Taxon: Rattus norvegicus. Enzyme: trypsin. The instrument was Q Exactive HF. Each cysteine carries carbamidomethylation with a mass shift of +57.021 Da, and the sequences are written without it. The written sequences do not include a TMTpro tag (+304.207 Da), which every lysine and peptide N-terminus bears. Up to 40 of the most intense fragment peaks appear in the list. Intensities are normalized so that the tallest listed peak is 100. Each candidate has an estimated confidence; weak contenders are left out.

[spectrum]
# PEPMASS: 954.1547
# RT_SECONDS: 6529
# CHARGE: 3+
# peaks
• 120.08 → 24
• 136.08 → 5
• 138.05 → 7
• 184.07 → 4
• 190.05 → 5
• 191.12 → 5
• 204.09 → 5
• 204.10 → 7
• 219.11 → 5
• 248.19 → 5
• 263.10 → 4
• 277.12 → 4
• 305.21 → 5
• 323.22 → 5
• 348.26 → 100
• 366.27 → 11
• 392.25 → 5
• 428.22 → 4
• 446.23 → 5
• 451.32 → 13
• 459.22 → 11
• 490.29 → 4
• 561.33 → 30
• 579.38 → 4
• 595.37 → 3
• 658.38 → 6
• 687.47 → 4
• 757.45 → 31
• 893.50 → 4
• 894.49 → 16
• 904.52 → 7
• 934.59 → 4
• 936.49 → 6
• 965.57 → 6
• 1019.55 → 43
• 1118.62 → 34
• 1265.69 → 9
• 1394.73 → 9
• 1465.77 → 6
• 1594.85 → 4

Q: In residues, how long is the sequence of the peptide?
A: Peptide length = 23 residues.

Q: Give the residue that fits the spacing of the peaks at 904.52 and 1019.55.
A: Between the peaks lies a gap of 115.03, matching aspartate (D), for which the residue mass is 115.03.

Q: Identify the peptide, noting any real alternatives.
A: GQAPVFDVFEAFLNTDNIQVFAN
Posterior probability: 99%

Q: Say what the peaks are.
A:
b(7)	1019.55
b(8)	1118.62
b(5)	757.45
b(3)	561.33
imm F	120.08
int. PVFD	459.22
b(9)	1265.69
b(10)	1394.73
b(6)	904.52
y(2)	204.10
b(4)	658.38
b(11)	1465.77
int. AF	219.11
int. AF-CO	191.12
cleaved tag	305.21
int. FE	277.12
b(2)	490.29
int. FD	263.10